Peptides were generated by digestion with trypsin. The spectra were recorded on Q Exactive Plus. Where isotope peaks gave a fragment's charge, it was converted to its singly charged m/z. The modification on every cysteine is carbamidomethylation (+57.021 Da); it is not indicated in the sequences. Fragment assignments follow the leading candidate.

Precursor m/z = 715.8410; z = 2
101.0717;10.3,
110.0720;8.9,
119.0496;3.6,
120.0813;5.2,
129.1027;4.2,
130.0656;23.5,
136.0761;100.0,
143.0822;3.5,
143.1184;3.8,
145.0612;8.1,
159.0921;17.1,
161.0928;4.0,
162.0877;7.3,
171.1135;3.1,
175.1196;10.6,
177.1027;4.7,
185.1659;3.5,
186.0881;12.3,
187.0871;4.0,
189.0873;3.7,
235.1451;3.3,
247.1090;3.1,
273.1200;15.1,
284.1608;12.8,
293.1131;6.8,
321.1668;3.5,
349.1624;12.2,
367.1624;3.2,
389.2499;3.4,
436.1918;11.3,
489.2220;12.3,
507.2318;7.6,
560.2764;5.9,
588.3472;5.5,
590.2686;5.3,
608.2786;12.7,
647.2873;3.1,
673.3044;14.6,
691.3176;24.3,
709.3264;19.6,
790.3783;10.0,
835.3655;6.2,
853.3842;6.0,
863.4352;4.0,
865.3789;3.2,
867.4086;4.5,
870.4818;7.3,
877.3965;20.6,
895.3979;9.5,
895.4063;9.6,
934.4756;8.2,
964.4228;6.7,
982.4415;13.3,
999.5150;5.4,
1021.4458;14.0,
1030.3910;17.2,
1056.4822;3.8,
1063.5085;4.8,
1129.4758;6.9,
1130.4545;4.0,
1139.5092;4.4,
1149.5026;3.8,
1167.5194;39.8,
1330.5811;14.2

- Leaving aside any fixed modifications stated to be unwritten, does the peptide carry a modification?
  Yes, namely oxidation on M6.

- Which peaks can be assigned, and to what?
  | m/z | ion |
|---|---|
| 175.1196 | y1+ |
| 389.2499 | y3+ |
| 588.3472 | y5+ |
| 863.4352 | y7+ |
| 934.4756 | y8+ |
| 1063.5085 | y9+ |
| 870.4818 | y8-CH4SO+ |
| 999.5150 | y9-CH4SO+ |
| 187.0871 | b2-H2O+ |
| 177.1027 | a2+ |
| 101.0717 | imm Q |
| 120.0813 | imm F |
| 136.0761 | imm Y |

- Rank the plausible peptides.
  GFYEAM(+15.99)QAQTLR (confidence 0.99)

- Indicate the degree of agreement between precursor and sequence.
  The calculated value is m/z 715.8403, and the resulting error is +1.0 ppm.

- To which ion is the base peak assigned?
  Ion: imm Y. m/z: 136.0761. Corresponds to the immonium ion of tyrosine.